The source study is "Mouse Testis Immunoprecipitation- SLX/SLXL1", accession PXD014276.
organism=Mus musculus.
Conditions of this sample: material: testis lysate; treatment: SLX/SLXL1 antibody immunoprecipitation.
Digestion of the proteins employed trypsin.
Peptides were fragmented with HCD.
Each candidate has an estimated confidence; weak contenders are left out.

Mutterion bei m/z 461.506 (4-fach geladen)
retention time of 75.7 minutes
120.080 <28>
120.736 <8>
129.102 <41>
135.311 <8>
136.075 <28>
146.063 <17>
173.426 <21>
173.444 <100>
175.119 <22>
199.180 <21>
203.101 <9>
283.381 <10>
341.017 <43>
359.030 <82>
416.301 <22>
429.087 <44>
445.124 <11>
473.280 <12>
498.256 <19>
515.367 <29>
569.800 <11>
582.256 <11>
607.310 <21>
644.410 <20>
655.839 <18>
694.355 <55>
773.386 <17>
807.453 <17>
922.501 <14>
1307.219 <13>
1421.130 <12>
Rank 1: KLYKPPETIFQHWR, probability 0.90
Mods: none
Elemental formula: C89H131N23O20
Intensity explained: 20%
Backbone bonds with an ion: 5 of 13
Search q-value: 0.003
Measured neutral mass: 1841.995 Da
Residues the ladder does not order: K1-K4, P6-I9, F10-Q11, H12-W13
Peak identities:
imm F 120.08
imm Y 136.08
y1+ 175.12
y3+ 498.26
y9++ 607.31
y10++ 655.84
y5+ 773.39